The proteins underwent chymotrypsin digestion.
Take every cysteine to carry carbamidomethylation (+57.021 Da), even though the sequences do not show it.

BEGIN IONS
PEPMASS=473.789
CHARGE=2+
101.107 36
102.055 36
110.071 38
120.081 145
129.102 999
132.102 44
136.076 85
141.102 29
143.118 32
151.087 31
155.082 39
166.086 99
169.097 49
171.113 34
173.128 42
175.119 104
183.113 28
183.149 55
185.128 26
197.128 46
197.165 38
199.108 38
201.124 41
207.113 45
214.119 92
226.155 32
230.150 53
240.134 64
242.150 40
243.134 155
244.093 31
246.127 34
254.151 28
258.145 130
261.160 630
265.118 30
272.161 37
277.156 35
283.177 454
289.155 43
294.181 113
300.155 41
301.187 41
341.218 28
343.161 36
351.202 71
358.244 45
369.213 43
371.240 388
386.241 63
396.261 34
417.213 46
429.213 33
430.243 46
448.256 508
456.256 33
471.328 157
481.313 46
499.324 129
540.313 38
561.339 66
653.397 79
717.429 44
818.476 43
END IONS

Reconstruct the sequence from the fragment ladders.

A precursor at m/z 473.789 with charge 2+ means a neutral mass of 945.563 Da.

Starting from water plus a proton (19.018), the y series reads from the C-terminus:
y1 166.086: +147.068 = F
y2 294.181: +128.095 = K
y3 351.202: +57.021 = G
y4 448.256: +97.054 = P
y5 561.339: +113.083 = L/I
y ion 717.429: +156.090 = a mass that would fit R, or G + V
y ion 818.476: +101.047 = T
Interval from the last y ion to the full peptide (MH+): 128.09 = K

Stepping through the b ions from the N-terminus, beginning from a proton (1.007):
b2 230.150: +229.143 = a mass that would fit K + T
b ion 386.241: +156.091 = a mass that would fit R, or G + V
b ion 499.324: +113.083 = L/I
b ion 653.397: +154.073 = a mass that would fit G + P
Whole peptide (MH+, less water) minus the last b ion: 275.16 = a mass that would fit F + K

Putting the steps together: KT<156.091>LPGKF. This is not a full sequence. Mass does not tell L from I, so L stands for either.

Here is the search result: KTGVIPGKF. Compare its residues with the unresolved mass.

Gap 156.091 -> GV (156.090)
Total: 945.565 Da calculated, 945.563 Da from the precursor.

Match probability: 99%
Matched peaks: 166.09 -> y1, 294.18 -> y2, 351.20 -> y3, 448.26 -> y4, 561.34 -> y5, 717.43 -> y7, 818.48 -> y8, 230.15 -> b2, 386.24 -> b4, 499.32 -> b5, 653.40 -> b7, 277.16 -> y2-NH3, 430.24 -> y4-H2O, 369.21 -> b4-NH3, 481.31 -> b5-H2O, 101.11 -> a1, 358.24 -> a4, 471.33 -> a5, 240.13 -> internal TGV-H2O, 258.15 -> internal TGV, 283.18 -> internal PGK, 396.26 -> internal IPGK, 120.08 -> Imm-F